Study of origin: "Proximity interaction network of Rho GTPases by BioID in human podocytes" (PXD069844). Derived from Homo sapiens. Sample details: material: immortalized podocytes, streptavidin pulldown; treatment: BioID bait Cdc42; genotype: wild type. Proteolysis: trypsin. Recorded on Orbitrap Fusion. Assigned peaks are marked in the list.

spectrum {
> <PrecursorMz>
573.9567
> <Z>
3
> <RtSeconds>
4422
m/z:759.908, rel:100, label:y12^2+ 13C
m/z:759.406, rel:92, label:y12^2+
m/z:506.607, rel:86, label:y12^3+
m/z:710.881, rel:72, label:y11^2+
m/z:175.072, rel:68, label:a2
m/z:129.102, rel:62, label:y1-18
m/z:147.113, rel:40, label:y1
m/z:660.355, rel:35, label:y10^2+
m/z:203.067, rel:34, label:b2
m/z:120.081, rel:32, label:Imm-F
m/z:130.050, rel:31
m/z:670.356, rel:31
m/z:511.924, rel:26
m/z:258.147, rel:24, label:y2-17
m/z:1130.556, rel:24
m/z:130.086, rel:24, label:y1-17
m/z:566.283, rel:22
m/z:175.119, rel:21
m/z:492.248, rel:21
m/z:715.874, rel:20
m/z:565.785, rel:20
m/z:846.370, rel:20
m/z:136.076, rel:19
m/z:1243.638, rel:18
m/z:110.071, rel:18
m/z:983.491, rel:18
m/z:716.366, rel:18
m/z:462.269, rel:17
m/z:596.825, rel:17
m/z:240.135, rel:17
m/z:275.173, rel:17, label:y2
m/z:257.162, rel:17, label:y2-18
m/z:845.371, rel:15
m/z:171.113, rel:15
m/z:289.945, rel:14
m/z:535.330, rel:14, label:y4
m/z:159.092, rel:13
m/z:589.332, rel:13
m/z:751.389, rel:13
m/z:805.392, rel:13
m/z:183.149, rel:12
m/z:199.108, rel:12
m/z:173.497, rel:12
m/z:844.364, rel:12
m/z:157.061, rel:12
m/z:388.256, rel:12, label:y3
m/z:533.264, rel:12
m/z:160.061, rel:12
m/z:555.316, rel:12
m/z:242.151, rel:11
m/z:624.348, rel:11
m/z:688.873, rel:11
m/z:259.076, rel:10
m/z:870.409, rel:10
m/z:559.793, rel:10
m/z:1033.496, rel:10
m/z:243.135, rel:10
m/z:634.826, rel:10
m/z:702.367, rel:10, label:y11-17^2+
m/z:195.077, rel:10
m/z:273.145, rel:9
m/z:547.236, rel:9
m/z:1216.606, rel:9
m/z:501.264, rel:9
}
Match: DSPTQEREELFIQK
How sure: firm
PTMs: none | Formula: C74H118N20O27 | Error: +0.4 ppm | Residues whose order the peaks leave open: D1-S2, Q5-L10